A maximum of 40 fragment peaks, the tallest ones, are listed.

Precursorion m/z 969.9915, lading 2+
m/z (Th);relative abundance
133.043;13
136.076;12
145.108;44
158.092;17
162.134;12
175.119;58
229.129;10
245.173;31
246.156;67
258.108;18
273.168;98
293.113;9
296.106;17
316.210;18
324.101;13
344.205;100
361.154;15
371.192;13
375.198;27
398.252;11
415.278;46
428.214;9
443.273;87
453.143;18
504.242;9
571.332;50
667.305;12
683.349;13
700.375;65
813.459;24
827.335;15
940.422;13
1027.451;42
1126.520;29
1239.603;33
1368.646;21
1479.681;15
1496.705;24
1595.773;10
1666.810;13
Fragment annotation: [(175.119, "y1"), (246.156, "y2"), (375.198, "y3"), (504.242, "y4"), (667.305, "y5"), (827.335, "y6"), (940.422, "y7"), (1027.451, "y8"), (1126.520, "y9"), (1239.603, "y10"), (1368.646, "y11"), (1496.705, "y12"), (1595.773, "y13"), (1666.810, "y14"), (273.168, "b1"), (344.205, "b2"), (443.273, "b3"), (571.332, "b4"), (700.375, "b5"), (813.459, "b6"), (158.092, "y1-NH3"), (229.129, "y2-NH3"), (1479.681, "y12-NH3"), (683.349, "b5-NH3"), (245.173, "a1"), (316.210, "a2"), (415.278, "a3"), (258.108, "internal QE"), (293.113, "internal YE"), (296.106, "internal C[+57.0215]Y-CO"), (324.101, "internal C[+57.0215]Y"), (361.154, "internal SLC[+57.0215]"), (371.192, "internal QEL"), (428.214, "internal AVQE"), (453.143, "internal C[+57.0215]YE"), (133.043, "imm. C(cam)"), (136.076, "imm. Y"), (145.108, "whole tag")]
Potential peptides:
1) [+144.1021]-QAVQELVSLC[+57.0215]YEEAR	99%
PTMs: an iTRAQ 4-plex tag on the N-terminus and carbamidomethylation on C10
Calculated mass: 1937.9639 Da
Explained intensity: 98%
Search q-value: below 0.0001
Taxon: Mus musculus
Observed mass: 1937.968 Da

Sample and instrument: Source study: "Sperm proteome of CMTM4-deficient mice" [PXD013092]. Sample species: Mus musculus. Conditions of this sample: material: sperm; itraq mix: Cmtm4 knockout and wild type. Proteolysis was carried out with trypsin. Tandem mass spectra were obtained on Q Exactive.